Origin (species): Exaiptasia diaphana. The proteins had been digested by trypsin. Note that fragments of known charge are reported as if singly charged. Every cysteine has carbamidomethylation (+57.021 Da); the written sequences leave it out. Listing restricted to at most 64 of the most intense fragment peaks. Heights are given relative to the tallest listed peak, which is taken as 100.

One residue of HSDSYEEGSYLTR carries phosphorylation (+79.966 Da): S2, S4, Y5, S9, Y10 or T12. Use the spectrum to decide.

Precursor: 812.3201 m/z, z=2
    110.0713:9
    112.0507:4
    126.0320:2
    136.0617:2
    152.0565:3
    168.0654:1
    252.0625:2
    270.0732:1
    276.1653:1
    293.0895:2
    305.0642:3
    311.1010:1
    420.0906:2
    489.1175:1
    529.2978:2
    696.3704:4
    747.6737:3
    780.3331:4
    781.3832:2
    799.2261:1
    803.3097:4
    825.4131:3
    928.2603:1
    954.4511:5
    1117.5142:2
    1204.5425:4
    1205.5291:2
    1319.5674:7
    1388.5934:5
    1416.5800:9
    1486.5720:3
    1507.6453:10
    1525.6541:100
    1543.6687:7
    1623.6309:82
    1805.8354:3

Putting the modification on S2 matches b2 at 305.0642, y10 at 1204.5425 and y11 at 1319.5674; putting it on S4 does not. Looking at b2 at 305.0642, y10 at 1204.5425 and y11 at 1319.5674, the match is with S2, not with Y5. A modification at S2 accounts for y6 at 696.3704, y8 at 954.4511 and y11 at 1319.5674, whereas one at S9 does not. S2 bears the modification, and the peptide is HS[Phospho]DSYEEGSYLTR.

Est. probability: 99%
Fragment matches:
110.0713  immonium H
276.1653  y2
305.0642  b2
420.0906  b3
489.1175  b4-H2O
696.3704  y6
799.2261  b6
803.3097  precursor-H2O++
825.4131  y7
928.2603  b7
954.4511  y8
1117.5142  y9
1204.5425  y10
1319.5674  y11
1388.5934  y12-H3PO4
1486.5720  y12
1623.6309  precursor